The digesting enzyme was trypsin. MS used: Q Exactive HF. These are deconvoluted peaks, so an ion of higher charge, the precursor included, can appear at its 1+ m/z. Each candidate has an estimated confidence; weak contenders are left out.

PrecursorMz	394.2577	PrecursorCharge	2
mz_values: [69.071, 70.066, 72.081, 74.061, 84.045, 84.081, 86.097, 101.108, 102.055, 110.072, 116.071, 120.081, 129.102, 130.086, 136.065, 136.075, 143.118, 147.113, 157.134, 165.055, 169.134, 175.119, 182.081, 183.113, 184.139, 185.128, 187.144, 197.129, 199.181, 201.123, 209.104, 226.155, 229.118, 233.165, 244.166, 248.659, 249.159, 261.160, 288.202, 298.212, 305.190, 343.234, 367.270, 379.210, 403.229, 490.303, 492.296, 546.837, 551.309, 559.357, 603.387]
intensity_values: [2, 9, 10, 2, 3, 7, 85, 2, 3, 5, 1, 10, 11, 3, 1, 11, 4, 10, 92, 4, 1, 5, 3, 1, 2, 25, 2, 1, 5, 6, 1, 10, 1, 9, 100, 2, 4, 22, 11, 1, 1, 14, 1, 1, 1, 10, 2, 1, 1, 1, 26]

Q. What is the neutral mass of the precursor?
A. First m/z − 1.00728, then × 2: 786.501 Da.

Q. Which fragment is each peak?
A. 147.113 [y1+]; 244.166 [y2+]; 343.234 [y3+]; 490.303 [y4+]; 603.387 [y5+]; 185.128 [b2+]; 298.212 [b3+]; 129.102 [y1-H2O+]; 130.086 [y1-NH3+]; 226.155 [y2-H2O+]; 157.134 [a2+]; 169.134 [int. VP-CO]; 197.129 [int. VP]; 233.165 [int. LF-CO]; 261.160 [int. LF]; 70.066 [P immonium]; 72.081 [V immonium]; 84.081 [K-NH3 immonium]; 86.097 [L/I immonium]; 101.108 [K immonium]; 120.081 [F immonium]

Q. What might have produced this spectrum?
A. AILFVPK
Estimated confidence: confident

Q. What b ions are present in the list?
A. b2 and b3.

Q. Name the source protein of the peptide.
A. Histidine kinase/HSP90-like ATPase domain-containing protein (SMACR_04445, A0A8S8ZWW4), residues 318 to 324.

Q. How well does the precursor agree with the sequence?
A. Calculated m/z: 394.2575; error: +0.6 ppm.

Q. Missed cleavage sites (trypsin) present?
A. None were missed.